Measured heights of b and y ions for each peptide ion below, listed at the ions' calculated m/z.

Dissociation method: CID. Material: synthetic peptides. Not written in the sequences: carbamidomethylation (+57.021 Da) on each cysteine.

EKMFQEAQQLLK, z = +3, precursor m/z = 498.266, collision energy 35
147.113 / 16 = y1
251.173 / 3 = y4^2
258.145 / 3 = b2
260.197 / 31 = y2
315.203 / 8 = y5^2
332.660 / 3 = b5^2
350.721 / 23 = y6^2
373.281 / 12 = y3
389.185 / 4 = b3
397.181 / 3 = b6^2
415.243 / 20 = y7^2
432.700 / 11 = b7^2
479.272 / 27 = y8^2
501.340 / 5 = y4
536.254 / 5 = b4
552.806 / 13 = y9^2
560.758 / 3 = b9^2
617.300 / 12 = b10^2
618.326 / 15 = y10^2
629.398 / 100 = y5
673.842 / 28 = b11^2
682.374 / 1 = y11^2
700.435 / 44 = y6
793.355 / 3 = b6
829.478 / 28 = y7
864.392 / 3 = b7

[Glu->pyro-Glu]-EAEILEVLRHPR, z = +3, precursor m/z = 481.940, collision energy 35
183.076 / 2 = b2
272.172 / 1 = y2
283.169 / 1 = y4^2
312.119 / 6 = b3
339.712 / 3 = y5^2
389.246 / 8 = y6^2
409.231 / 2 = y3
425.203 / 8 = b4
453.767 / 27 = y7^2
510.309 / 100 = y8^2
538.287 / 2 = b5
566.851 / 14 = y9^2
631.372 / 3 = y10^2

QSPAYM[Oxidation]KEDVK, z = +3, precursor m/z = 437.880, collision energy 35
147.113 / 4 = y1
216.098 / 3 = b2
246.181 / 100 = y2
361.208 / 2 = y3
383.194 / 6 = y6^2
384.188 / 2 = b4
464.726 / 12 = y7^2
490.251 / 1 = y4
500.244 / 21 = y8^2
533.729 / 49 = b9^2
548.771 / 52 = y9^2
583.263 / 2 = b10^2
592.287 / 3 = y10^2
618.346 / 2 = y5

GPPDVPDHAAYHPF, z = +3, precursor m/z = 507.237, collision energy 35
155.081 / 8 = b2
200.603 / 1 = y3^2
252.134 / 2 = b3
263.139 / 75 = y2
317.653 / 1 = y5^2
353.171 / 1 = y6^2
367.161 / 35 = b4
400.198 / 4 = y3
408.188 / 25 = b8^2
421.701 / 28 = y7^2
443.706 / 18 = b9^2
466.230 / 15 = b5
479.225 / 11 = b10^2
527.741 / 26 = y9^2
560.757 / 6 = b11^2
563.261 / 8 = y4
577.275 / 55 = y10^2
629.286 / 53 = b12^2
634.298 / 28 = y5
678.309 / 13 = b7
683.315 / 100 = y12^2
705.336 / 21 = y6
731.841 / 1 = y13^2
815.368 / 1 = b8
842.394 / 3 = y7
957.421 / 3 = y8
1054.474 / 7 = y9
1120.506 / 6 = b11

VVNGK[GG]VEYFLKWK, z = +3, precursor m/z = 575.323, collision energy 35
199.144 / 6 = b2
287.689 / 1 = y4^2
313.187 / 1 = b3
333.192 / 4 = y2
356.211 / 1 = b6^2
442.755 / 6 = y6^2
461.287 / 5 = y3
502.264 / 2 = b8^2
507.276 / 4 = y7^2
556.811 / 17 = y8^2
612.346 / 2 = b5
677.880 / 3 = y9^2
706.390 / 18 = y10^2
711.415 / 1 = b6
721.440 / 2 = y5
763.412 / 100 = y11^2
789.427 / 2 = b12^2
812.946 / 19 = y12^2
840.457 / 1 = b7
884.503 / 2 = y6

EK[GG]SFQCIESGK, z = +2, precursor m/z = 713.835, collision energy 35
204.134 / 2 = y2
291.166 / 36 = y3
372.188 / 13 = b2
420.209 / 45 = y4
459.220 / 6 = b3
533.293 / 24 = y5
606.288 / 3 = b4
640.782 / 1 = b10^2
649.314 / 13 = y10^2
693.324 / 57 = y6
734.347 / 4 = b5
821.382 / 36 = y7
894.377 / 2 = b6
968.451 / 36 = y8
1007.461 / 7 = b7
1055.483 / 100 = y9
1136.504 / 8 = b8
1223.536 / 2 = b9
1280.558 / 3 = b10